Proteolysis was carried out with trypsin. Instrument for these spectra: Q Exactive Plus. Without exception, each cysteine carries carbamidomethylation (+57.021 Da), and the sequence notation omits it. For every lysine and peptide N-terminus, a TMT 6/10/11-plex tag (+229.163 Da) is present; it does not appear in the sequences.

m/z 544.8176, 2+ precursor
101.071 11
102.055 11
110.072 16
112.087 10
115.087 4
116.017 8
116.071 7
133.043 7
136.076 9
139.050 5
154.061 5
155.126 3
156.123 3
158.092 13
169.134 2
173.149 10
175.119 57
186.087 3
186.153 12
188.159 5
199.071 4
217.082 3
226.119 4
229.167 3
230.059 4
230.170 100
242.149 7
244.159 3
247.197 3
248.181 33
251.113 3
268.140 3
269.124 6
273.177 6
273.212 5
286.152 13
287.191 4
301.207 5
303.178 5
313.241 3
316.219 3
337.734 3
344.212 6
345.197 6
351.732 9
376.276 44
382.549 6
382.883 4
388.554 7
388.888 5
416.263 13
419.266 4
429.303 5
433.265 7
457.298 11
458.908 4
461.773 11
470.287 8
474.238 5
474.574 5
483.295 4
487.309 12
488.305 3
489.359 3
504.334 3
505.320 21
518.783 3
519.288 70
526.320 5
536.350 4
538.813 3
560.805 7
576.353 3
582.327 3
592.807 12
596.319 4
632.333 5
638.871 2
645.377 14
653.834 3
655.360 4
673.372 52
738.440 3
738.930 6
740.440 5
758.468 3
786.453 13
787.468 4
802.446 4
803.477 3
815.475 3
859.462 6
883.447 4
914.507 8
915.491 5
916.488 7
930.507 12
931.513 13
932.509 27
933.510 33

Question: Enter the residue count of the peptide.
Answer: Residues: 8.

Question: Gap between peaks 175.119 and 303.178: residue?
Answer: Spacing 128.059 -> glutamine (Q), residue mass 128.059.

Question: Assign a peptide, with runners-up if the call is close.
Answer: GGISEIQR
Estimated confidence: 0.98
Also possible: none in contention

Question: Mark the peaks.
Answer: 101.071: imm. Q; 102.055: imm. E; 112.087: imm. R-NH3; 158.092: y1-NH3; 175.119: y1; 230.170: tag ion; 286.152: y2-NH3; 287.191: b1; 303.178: y2; 316.219: a2; 344.212: b2; 416.263: y3; 429.303: a3; 457.298: b3; 526.320: b4-H2O; 632.333: y5; 645.377: a5; 655.360: b5-H2O; 673.372: b5; 786.453: b6; 802.446: y7; 914.507: b7

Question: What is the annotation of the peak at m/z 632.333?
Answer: It is y5 at m/z 632.333: the last 5 residues (SEIQR), charge 1+.